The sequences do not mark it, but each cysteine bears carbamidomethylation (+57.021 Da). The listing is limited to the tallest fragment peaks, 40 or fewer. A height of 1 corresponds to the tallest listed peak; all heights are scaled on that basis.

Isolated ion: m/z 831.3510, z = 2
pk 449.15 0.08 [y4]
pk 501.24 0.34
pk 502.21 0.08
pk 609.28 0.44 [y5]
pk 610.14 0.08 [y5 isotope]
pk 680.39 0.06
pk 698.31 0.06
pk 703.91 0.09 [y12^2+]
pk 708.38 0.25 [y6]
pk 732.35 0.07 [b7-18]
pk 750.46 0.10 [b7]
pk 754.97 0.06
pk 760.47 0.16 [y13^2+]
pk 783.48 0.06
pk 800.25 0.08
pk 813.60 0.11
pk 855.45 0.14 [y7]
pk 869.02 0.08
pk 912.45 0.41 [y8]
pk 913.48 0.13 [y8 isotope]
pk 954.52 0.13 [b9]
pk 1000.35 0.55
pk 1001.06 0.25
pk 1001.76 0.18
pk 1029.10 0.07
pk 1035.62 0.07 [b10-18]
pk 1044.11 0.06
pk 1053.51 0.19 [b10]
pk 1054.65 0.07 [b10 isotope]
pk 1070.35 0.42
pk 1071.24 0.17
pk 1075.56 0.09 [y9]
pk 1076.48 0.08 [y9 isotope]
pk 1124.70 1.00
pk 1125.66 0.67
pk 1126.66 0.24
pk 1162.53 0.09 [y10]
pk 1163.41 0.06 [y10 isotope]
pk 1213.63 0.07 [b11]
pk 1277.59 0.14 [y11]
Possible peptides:
1. AALEDSYGFVCGCGR - near certain, 99%
Modified residues: only the fixed ones
Chemical formula: C69H104N20O24S2
Matched intensity: 39%
Bonds covered: 10 of 14
From protein: SET domain-containing protein (CHLRE_07g334250v5, A0A2K3DK27)
Protein positions: 471-485
Species: Chlamydomonas reinhardtii

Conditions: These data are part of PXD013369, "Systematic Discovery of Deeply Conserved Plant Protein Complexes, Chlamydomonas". Sample from Chlamydomonas reinhardtii. The sample: run type: fraction series; strain: UTEX 2337 (cell wall-less); material: whole cells; extract: nuclear extract (CelLytic PN kit); method: size exclusion fractionation (BioSep-SEC-s4000), Orbitrap Fusion; fraction: 34. Proteins were digested with trypsin. Fragments were measured at unit resolution, so match them within 0.5 m/z.